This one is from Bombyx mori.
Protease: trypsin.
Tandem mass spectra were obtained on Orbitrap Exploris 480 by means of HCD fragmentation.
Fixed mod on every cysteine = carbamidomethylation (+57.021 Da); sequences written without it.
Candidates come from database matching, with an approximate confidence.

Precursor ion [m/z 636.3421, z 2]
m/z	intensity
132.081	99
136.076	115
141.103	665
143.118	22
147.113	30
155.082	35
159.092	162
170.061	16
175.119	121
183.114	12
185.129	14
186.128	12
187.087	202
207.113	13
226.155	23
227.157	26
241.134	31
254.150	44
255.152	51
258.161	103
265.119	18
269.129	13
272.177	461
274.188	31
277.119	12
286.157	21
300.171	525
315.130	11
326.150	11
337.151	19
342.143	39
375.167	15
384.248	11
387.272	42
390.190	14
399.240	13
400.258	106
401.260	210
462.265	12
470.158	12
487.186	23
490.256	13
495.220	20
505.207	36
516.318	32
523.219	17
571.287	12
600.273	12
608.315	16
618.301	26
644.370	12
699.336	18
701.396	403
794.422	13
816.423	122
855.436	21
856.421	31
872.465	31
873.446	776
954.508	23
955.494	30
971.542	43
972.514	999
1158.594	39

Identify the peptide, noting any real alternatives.
LWVGN(deam)GQEIVR
How sure: high

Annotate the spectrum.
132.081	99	none
136.076	115	none
141.103	665	none
143.118	22	none
147.113	30	none
155.082	35	none
159.092	162	immonium W
170.061	16	none
175.119	121	y1
183.114	12	none
185.129	14	none
186.128	12	none
187.087	202	none
207.113	13	none
226.155	23	none
227.157	26	none
241.134	31	none
254.150	44	none
255.152	51	none
258.161	103	internal-WV-CO
265.119	18	none
269.129	13	none
272.177	461	a2
274.188	31	y2
277.119	12	none
286.157	21	internal-WV
300.171	525	b2
315.130	11	internal-GQE
326.150	11	none
337.151	19	none
342.143	39	none
375.167	15	none
384.248	11	none
387.272	42	y3
390.190	14	none
399.240	13	b3
400.258	106	none
401.260	210	none
462.265	12	none
470.158	12	none
487.186	23	none
490.256	13	none
495.220	20	none
505.207	36	none
516.318	32	y4
523.219	17	none
571.287	12	b5
600.273	12	none
608.315	16	none
618.301	26	none
644.370	12	y5
699.336	18	none
701.396	403	y6
794.422	13	none
816.423	122	y7
855.436	21	y8-H2O
856.421	31	y8-NH3
872.465	31	none
873.446	776	y8
954.508	23	y9-H2O
955.494	30	y9-NH3
971.542	43	none
972.514	999	y9
1158.594	39	y10

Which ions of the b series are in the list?
b2, b3 and b5.

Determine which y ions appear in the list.
y1, y2, y3, y4, y5, y6, y7, y8, y9 and y10.

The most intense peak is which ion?
m/z 972.514 = y9; the last 9 residues (VGNGQEIVR), charge 1+.